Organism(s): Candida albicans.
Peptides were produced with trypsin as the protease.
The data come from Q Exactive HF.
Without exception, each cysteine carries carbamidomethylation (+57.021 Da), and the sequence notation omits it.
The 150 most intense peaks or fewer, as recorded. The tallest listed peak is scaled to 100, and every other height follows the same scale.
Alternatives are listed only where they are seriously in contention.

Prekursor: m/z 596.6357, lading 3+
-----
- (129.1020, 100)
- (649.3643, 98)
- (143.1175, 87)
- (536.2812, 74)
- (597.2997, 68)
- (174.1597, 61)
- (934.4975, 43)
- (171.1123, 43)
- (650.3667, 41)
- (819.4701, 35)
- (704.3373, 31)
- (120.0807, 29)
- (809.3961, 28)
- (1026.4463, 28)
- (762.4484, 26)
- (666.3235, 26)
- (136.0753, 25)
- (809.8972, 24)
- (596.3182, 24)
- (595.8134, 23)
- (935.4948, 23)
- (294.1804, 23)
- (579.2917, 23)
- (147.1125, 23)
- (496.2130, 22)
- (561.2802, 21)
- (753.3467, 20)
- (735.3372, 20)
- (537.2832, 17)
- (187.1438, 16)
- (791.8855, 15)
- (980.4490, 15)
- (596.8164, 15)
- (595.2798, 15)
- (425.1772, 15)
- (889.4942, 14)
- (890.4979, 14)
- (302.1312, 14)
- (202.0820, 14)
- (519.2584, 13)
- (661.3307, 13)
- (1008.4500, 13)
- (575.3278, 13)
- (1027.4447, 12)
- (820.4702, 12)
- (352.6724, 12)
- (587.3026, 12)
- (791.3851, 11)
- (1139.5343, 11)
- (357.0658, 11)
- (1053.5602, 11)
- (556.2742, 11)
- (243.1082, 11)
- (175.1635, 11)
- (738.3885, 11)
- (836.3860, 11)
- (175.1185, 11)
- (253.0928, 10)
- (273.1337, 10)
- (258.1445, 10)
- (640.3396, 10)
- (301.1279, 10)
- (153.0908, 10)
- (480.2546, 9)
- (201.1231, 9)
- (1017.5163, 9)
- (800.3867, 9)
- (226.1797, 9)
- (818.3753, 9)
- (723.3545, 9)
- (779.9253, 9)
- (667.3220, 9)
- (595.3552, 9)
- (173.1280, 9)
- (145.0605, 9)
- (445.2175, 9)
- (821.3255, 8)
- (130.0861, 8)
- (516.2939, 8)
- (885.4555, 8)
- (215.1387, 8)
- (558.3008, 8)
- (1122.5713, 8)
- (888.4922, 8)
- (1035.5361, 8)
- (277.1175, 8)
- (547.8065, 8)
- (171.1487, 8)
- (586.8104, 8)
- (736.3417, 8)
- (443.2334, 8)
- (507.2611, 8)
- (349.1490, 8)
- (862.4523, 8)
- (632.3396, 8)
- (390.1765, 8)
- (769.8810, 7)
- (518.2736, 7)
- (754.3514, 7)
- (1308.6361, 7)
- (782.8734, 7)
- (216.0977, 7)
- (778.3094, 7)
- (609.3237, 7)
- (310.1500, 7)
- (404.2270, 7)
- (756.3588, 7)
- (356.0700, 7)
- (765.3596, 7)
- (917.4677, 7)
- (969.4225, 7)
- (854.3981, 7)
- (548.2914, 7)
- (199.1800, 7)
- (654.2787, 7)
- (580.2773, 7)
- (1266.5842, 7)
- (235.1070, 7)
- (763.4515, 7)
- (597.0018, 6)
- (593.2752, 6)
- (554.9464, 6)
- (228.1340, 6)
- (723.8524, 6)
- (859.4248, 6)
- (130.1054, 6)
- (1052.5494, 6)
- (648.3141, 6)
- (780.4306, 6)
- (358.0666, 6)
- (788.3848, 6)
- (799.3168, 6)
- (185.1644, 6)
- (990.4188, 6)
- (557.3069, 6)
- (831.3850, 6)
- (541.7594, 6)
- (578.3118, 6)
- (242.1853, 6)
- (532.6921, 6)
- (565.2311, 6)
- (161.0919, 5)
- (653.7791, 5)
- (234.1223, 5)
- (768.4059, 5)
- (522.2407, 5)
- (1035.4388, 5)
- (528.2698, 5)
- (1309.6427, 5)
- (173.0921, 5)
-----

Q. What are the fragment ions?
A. 147.11 (y1 +K); 294.18 (y2 +F); 536.28 (y4 +NQ); 649.36 (y5 +I); 762.45 (y6 +L); 819.47 (y7 +G); 934.50 (y8 +N(+0.98)); 1035.54 (y9 +T); 518.27 (y9 2+); 1122.57 (y10 +S); 1308.64 (y12 +DA); 723.35 (y13 2+ +H); 809.40 (y15 2+ +AT); 171.11 (b2 +AV); 480.25 (b5 +ATH); 666.32 (b7 +DA); 753.35 (b8 +S); 854.40 (b9 +T); 969.42 (b10 +N(+0.98)); 1026.45 (b11 +G); 1139.53 (b12 +L); 129.10 (y1-H2O); 130.09 (y1-NH3); 404.23 (y3-H2O); 519.26 (y4-NH3); 632.34 (y5-NH3); 917.47 (y8-NH3); 765.36 (y14-NH3 2+); 800.39 (y15-H2O 2+); 648.31 (b7-H2O); 735.34 (b8-H2O); 836.39 (b9-H2O); 143.12 (a2); 173.09 (internal-AT); 228.13 (internal-IN); 243.11 (internal-NQ); 253.09 (internal-HD); 310.15 (internal-ATH); 390.18 (internal-NQF); 425.18 (internal-ATHD); 120.08 (immonium F); 130.11 (y1-H2O iso1); 537.28 (y4 iso1); 650.37 (y5 iso1); 667.32 (b7 iso1); 723.85 (y13 2+ iso1); 736.34 (b8-H2O iso1); 754.35 (b8 iso1); 763.45 (y6 iso1); 809.90 (y15 2+ iso1); 820.47 (y7 iso1); 935.49 (y8 iso1); 1027.44 (b11 iso1); 1309.64 (y12 iso1)

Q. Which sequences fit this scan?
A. AVATHDASTN(+0.98)GLINQFK
Confidence: 99%
Could also be: n/a

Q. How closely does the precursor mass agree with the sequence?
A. Calculated m/z: 596.6356; error: +0.2 ppm.

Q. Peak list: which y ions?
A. y1, y2, y4, y5, y6, y7, y8, y9, y10, y12, y13 and y15.

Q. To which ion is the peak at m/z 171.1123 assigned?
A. The signal at m/z 171.1123 is annotated b2: the first 2 residues (AV), charge 1+.